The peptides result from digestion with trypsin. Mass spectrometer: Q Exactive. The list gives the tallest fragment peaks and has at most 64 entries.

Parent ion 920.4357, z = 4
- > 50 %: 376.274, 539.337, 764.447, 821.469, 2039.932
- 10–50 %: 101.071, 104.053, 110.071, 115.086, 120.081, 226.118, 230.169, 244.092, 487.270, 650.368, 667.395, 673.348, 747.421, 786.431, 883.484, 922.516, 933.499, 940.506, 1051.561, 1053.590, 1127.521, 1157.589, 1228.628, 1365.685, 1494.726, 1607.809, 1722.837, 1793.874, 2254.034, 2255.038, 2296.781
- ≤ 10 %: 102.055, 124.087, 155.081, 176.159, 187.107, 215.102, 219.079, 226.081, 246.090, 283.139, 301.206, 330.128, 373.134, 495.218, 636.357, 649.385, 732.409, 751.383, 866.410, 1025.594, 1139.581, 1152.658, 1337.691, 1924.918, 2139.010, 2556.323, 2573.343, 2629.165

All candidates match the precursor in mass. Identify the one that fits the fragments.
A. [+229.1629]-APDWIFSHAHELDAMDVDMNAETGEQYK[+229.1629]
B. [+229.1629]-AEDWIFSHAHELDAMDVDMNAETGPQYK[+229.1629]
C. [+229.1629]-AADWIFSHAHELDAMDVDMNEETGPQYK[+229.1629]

Option C: [+229.1629]-AADWIFSHAHELDAMDVDMNEETGPQYK[+229.1629]. Ion matches (b and y): 4 for A, 8 for B and 24 for C.

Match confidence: 99%
Annotated peaks:
101.071,imm Q
102.055,imm E
104.053,imm M
110.071,imm H
120.081,imm F
155.081,int(GP)
187.107,int(DV-CO)
215.102,int(DV)
226.081,int(NE-H2O)
226.118,int(PQ)
230.169,whole tag
244.092,int(NE)
246.090,int(MN)
283.139,int(GPQ)
301.206,b1
330.128,int(DVD)
373.134,int(NEE)
376.274,y1
487.270,b3
495.218,int(HELD)
539.337,y2
649.385,y3-H2O
650.368,y3-NH3
667.395,y3
673.348,b4
747.421,y4-NH3
764.447,y4
786.431,b5
821.469,y5
922.516,y6
933.499,b6
1051.561,y7
1127.521,b18++
1139.581,b8-H2O
1157.589,b8
1228.628,b9
1337.691,a10
1365.685,b10
1494.726,b11
1607.809,b12
1722.837,b13
1793.874,b14
1924.918,b15
2039.932,b16
2139.010,b17
2254.034,b18